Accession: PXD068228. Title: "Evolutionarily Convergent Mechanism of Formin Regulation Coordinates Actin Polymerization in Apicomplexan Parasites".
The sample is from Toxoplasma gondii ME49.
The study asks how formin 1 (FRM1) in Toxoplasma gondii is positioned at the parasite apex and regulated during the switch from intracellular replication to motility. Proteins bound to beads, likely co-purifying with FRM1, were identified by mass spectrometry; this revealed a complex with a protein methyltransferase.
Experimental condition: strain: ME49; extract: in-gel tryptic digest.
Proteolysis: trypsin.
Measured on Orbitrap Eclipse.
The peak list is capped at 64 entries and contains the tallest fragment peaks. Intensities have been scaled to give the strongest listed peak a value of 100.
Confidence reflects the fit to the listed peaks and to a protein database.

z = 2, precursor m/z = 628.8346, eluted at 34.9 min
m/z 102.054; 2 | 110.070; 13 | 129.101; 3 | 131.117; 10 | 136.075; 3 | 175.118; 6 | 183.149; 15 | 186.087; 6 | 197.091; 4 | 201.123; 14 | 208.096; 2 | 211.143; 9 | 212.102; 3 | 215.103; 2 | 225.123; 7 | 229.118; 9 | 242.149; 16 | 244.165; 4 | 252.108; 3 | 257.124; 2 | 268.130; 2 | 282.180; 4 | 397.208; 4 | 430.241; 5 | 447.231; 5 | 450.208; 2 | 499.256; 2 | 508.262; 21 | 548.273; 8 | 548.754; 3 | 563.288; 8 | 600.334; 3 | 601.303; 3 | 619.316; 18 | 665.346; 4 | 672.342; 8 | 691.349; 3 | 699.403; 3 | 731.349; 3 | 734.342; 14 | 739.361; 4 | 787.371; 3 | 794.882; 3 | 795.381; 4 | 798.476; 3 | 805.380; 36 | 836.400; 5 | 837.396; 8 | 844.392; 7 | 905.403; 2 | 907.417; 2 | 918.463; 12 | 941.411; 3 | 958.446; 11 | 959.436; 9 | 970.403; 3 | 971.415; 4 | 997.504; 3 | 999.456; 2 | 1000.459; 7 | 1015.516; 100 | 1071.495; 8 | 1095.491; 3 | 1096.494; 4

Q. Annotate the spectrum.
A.
- y1, 175.12
- y5, 447.23
- y6, 548.27
- y7, 619.32
- y8, 734.34
- y9, 805.38
- y10, 918.46
- y11, 1015.52
- y11^2, 508.26
- b2, 242.15
- y7-18, 601.30
- y9-18, 787.37
- y11-18, 997.50
- y11-18^2, 499.26
- y12-18^2, 563.29
- b2-17, 225.12
- int(PL-28), 183.15
- int(PL), 211.14
- int(PLA), 282.18
- int(PLAD), 397.21

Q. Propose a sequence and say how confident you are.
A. IQPLADATGSAGR
Confidence: 0.99

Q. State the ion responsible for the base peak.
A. m/z 1015.516 corresponds to y11, i.e. the last 11 residues (PLADATGSAGR), charge 1+.

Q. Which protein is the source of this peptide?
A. Nucleoporin FG repeat region protein (TGME49_313430, S8EXW7), residues 3963 to 3975.

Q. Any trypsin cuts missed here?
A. None were missed.

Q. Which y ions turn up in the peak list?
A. y1, y5, y6, y7, y8, y9, y10 and y11.